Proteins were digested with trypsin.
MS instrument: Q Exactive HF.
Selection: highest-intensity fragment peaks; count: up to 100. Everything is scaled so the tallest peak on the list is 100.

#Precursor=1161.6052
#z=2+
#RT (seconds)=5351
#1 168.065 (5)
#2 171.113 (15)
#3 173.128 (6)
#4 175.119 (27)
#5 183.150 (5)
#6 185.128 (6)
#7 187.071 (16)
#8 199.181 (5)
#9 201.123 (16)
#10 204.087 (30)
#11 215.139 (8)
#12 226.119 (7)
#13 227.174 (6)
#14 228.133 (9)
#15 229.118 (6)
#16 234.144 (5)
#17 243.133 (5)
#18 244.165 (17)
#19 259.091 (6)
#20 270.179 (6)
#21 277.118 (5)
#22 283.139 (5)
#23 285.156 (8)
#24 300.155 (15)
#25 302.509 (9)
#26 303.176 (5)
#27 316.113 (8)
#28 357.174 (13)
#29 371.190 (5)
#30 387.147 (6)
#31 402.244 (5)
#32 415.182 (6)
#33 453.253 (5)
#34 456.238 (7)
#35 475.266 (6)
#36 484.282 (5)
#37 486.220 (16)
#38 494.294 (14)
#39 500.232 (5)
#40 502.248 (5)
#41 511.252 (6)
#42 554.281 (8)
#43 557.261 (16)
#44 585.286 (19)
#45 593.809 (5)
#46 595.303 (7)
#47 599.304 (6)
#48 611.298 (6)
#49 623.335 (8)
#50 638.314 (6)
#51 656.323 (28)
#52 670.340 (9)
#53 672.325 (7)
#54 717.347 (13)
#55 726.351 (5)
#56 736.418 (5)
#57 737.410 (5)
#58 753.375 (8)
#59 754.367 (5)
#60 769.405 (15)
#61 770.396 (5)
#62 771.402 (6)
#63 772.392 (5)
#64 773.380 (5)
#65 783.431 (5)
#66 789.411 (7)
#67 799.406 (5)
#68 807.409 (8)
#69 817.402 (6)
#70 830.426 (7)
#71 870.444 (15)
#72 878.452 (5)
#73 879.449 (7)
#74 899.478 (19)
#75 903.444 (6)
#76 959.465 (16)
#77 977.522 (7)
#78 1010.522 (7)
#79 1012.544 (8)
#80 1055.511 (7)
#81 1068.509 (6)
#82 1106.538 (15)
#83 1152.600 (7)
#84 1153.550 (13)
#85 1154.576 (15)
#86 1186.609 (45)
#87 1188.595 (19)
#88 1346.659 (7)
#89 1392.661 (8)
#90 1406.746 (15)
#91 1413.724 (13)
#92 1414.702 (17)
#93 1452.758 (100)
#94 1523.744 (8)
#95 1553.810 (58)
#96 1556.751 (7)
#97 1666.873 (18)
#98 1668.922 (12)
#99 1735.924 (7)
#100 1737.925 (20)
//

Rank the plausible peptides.
AVVGEEALTPDDLLYLEFLSK [firm, 99%]

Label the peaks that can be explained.
| m/z | ion |
|---|---|
| 171.113 | b2 |
| 234.144 | y2 |
| 270.179 | b3 |
| 316.113 | internal GEE |
| 387.147 | internal GEEA |
| 415.182 | internal VGEE |
| 456.238 | b5 |
| 494.294 | y4 |
| 554.281 | internal PDDLL |
| 585.286 | b6 |
| 623.335 | y5 |
| 638.314 | b7-H2O |
| 656.323 | b7 |
| 736.418 | y6 |
| 769.405 | b8 |
| 870.444 | b9 |
| 899.478 | y7 |
| 1152.600 | precursor-H2O(2+) |
| 1452.758 | y12 |
| 1553.810 | y13 |
| 1666.873 | y14 |
| 1737.925 | y15 |

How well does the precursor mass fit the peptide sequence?
The calculated m/z comes out at 1161.6094, for an error of -3.6 ppm.

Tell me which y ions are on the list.
y2, y4, y5, y6, y7, y12, y13, y14 and y15.

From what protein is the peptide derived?
Vacuolar proton pump subunit B (A0A7M7QG82), residues 422 to 442.